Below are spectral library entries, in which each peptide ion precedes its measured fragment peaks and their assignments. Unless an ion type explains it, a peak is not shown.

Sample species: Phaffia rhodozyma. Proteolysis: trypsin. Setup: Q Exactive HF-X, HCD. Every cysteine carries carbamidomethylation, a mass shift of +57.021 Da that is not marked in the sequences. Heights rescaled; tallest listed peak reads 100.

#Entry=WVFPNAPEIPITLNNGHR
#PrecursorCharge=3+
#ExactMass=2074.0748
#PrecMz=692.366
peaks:
moz 110.0715 | y 13 | ion imm(H)
moz 120.0809 | y 32 | ion imm(F)
moz 159.0916 | y 26 | ion imm(W)
moz 175.1187 | y 20 | ion y1+
moz 183.1492 | y 21 | ion internal IP-CO
moz 187.1439 | y 13 | ion internal IT-CO
moz 211.1441 | y 9 | ion internal IP
moz 212.1029 | y 24 | ion internal PN
moz 215.1392 | y 7 | ion internal IT
moz 227.1024 | y 23 | ion internal PE
moz 258.1599 | y 78 | ion a2+
moz 283.1400 | y 36 | ion internal PNA
moz 286.1548 | y 58 | ion b2+
moz 294.1810 | y 7 | ion internal PIT-H2O
moz 312.1920 | y 10 | ion internal PIT
moz 340.1867 | y 16 | ion internal PEI
moz 359.1712 | y 9 | ion internal FPN
moz 430.2079 | y 13 | ion internal FPNA
moz 433.2248 | y 7 | ion b3+
moz 509.2353 | y 18 | ion internal PNAPE
moz 511.2801 | y 21 | ion y9++
moz 597.2827 | y 19 | ion y5+
moz 622.3195 | y 18 | ion internal PNAPEI
moz 680.8705 | y 9 | ion y12++
moz 681.3726 | y 9 | ion y12++ 13C
moz 710.3715 | y 16 | ion y6+
moz 715.3517 | y 9 | ion b6+
moz 811.4159 | y 46 | ion y7+
moz 821.9366 | y 10 | ion y15++
moz 924.5042 | y 8 | ion y8+
moz 1021.5531 | y 100 | ion y9+
moz 1360.7339 | y 25 | ion y12+
Probability correct: 0.99

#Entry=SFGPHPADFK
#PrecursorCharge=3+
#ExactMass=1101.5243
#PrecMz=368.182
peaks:
moz 110.0715 | y 22 | ion imm(H)
moz 120.0809 | y 42 | ion imm(F)
moz 127.0867 | y 6 | ion internal GP-CO
moz 129.1023 | y 28 | ion y1-H2O+
moz 130.0863 | y 13 | ion y1-NH3+
moz 147.1127 | y 20 | ion y1+
moz 155.0813 | y 4 | ion internal GP
moz 169.0972 | y 2 | ion internal PA
moz 207.1128 | y 100 | ion a2+
moz 207.1228 | y 5 | ion internal PH-CO
moz 235.1074 | y 6 | ion b2+
moz 235.1190 | y 17 | ion internal PH
moz 276.1704 | y 6 | ion y2-H2O+
moz 284.1238 | y 12 | ion internal PAD
moz 289.1521 | y 4 | ion y5++
moz 292.1403 | y 24 | ion internal GPH
moz 294.1810 | y 50 | ion y2+
moz 357.6820 | y 6 | ion y6++
moz 409.2076 | y 4 | ion y3+
moz 421.1823 | y 11 | ion internal HPAD
moz 431.1924 | y 4 | ion internal PADF
moz 434.7188 | y 10 | ion y8++
moz 439.2082 | y 3 | ion internal FGPH
moz 480.2462 | y 4 | ion y4+
moz 518.2365 | y 2 | ion internal PHPAD
moz 559.2884 | y 2 | ion y5-H2O+
moz 577.2977 | y 32 | ion y5+
moz 696.3453 | y 3 | ion y6-H2O+
moz 714.3525 | y 4 | ion y6+
Probability correct: 0.99

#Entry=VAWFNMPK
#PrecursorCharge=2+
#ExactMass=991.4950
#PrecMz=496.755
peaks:
moz 120.0807 | y 17 | ion imm(F)
moz 129.1022 | y 17 | ion y1-H2O+
moz 143.1177 | y 60 | ion a2+
moz 147.1125 | y 12 | ion y1+
moz 159.0915 | y 100 | ion imm(W)
moz 171.1126 | y 32 | ion b2+
moz 226.1555 | y 6 | ion y2-H2O+
moz 244.1652 | y 49 | ion y2+
moz 375.2051 | y 15 | ion y3+
moz 403.1878 | y 32 | ion y6-NH3++
moz 448.1976 | y 25 | ion internal WFN
moz 489.2476 | y 18 | ion y4+
moz 519.2375 | y 5 | ion internal AWFN
moz 636.3168 | y 36 | ion y5+
moz 822.3955 | y 44 | ion y6+
moz 893.4313 | y 24 | ion y7+
Probability correct: 0.99